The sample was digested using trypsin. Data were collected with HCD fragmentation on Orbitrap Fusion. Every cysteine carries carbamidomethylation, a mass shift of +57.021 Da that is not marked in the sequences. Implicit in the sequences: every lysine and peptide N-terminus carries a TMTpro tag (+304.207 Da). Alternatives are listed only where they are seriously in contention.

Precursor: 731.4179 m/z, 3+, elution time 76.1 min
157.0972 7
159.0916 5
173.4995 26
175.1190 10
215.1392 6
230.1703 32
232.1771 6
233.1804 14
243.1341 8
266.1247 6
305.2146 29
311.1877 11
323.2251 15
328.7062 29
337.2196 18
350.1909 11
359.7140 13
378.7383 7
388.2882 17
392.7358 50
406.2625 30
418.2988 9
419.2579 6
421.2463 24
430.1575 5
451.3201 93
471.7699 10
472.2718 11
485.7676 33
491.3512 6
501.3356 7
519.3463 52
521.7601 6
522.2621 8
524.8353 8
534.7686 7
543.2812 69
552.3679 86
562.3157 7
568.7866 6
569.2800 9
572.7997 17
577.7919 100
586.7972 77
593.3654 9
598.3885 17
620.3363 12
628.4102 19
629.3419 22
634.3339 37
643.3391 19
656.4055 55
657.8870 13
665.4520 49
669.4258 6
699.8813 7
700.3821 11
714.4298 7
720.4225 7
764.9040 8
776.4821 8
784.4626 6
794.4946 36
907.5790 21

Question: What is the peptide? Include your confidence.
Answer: TLHQGEDSLLELTK (99%)

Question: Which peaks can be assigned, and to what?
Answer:
int(LT): 215.1392
int(LE): 243.1341
int(HQ): 266.1247
whole tag: 305.2146
b3²⁺: 328.7062
b4²⁺: 392.7358
b1: 406.2625
b5²⁺: 421.2463
int(QGED): 430.1575
y1: 451.3201
b6²⁺: 485.7676
a2: 491.3512
b2-H2O: 501.3356
b2: 519.3463
b7-NH3²⁺: 534.7686
b7²⁺: 543.2812
y2: 552.3679
b8-H2O²⁺: 577.7919
b8²⁺: 586.7972
a3: 628.4102
b9-H2O²⁺: 634.3339
b9²⁺: 643.3391
b3: 656.4055
y3: 665.4520
b10²⁺: 699.8813
b10²⁺ isotope: 700.3821
y4-H2O: 776.4821
b4: 784.4626
y4: 794.4946
y5: 907.5790

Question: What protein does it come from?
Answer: HECT domain E3 ubiquitin protein ligase 4 (Hectd4, A0A8I5ZZM0), residues 3054 to 3067 (other genes whose proteins hold it: 1).

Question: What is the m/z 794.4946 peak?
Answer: m/z 794.4946 is identified as y4, representing the last 4 residues (ELTK), charge 1+.

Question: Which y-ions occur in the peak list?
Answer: y1, y2, y3, y4 and y5.

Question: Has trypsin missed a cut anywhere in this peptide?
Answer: No missed sites.